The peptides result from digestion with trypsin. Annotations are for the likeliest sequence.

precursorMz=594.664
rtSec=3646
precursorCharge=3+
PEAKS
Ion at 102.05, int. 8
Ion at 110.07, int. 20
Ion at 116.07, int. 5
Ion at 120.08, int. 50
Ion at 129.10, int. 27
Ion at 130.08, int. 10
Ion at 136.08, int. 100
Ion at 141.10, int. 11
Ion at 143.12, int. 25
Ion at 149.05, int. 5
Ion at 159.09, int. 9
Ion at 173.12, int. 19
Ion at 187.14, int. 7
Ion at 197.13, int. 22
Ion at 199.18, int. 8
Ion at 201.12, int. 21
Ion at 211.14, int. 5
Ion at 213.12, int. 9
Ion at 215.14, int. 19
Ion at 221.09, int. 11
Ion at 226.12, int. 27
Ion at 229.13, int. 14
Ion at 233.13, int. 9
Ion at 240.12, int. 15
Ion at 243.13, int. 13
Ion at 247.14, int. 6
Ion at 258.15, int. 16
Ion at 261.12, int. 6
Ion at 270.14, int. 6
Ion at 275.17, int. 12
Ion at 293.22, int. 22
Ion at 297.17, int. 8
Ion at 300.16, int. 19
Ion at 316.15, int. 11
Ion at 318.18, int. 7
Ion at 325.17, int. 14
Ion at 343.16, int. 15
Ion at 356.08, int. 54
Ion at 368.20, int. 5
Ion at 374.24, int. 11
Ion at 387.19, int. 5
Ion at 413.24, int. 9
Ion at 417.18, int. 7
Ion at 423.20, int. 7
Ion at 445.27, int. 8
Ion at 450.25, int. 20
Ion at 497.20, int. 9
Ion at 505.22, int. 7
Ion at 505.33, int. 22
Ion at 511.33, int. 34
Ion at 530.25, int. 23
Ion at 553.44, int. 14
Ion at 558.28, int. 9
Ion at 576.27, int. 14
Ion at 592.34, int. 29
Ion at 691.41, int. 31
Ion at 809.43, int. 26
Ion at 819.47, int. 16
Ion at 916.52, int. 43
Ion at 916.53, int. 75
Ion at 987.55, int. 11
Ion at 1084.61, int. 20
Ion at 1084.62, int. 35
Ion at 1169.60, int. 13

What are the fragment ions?
y2	275.17
y3	374.24
y4	445.27
y5	592.34
y6	691.41
y7	819.47
y8	916.53
y9	987.55
y10	1084.62
b4	343.16
y1-18	129.10
y8-17^2	450.25
a3	258.15
GIE internal	300.16
VFA internal	318.18
LGIE internal	413.24
immonium E	102.05
immonium F	120.08

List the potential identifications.
GDLGIEIPAPQVFAVQK
Estimated confidence: very high